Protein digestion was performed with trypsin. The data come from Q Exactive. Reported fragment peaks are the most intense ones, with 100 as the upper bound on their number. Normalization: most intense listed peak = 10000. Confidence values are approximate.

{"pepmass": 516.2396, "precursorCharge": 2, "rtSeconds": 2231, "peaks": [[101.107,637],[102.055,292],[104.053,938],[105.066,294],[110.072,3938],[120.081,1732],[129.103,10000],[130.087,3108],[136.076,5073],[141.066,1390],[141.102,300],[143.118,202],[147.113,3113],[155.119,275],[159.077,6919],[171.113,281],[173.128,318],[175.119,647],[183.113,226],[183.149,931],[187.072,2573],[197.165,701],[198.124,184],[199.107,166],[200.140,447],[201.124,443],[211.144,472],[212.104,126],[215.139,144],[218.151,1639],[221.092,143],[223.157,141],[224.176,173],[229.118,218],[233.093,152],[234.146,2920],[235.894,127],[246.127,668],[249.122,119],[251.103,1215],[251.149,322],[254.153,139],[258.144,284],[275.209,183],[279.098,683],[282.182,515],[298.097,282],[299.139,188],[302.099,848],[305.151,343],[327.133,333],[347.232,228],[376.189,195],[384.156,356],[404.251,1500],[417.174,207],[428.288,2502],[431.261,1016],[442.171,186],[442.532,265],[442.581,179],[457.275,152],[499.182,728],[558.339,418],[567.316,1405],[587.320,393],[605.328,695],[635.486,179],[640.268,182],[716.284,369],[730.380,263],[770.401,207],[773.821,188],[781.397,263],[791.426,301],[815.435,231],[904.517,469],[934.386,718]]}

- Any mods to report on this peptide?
  No, nothing to report.

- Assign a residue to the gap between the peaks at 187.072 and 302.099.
  A gap of 115.027 fits aspartate (D), residue mass 115.027.

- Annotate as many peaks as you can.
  {"K immonium": 101.107, "y1-H2O": 129.103, "y1-NH3": 130.087, "Y immonium": 136.076, "y1": 147.113, "a2": 159.077, "b2": 187.072, "y2": 234.146, "int(GIS)": 258.144, "b3": 302.099, "y3": 347.232, "int(YYG)": 384.156, "y4": 404.251, "int(DYYG)": 499.182, "y5": 567.316, "y6": 730.380}

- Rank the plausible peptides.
  DADYYGISK (prob. 99%)

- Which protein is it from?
  Uncharacterized protein (TPHV1_30148, A0A0B7GUT2, Treponema phagedenis), residues 125 to 133 (not unique: other genes encoding it, 1).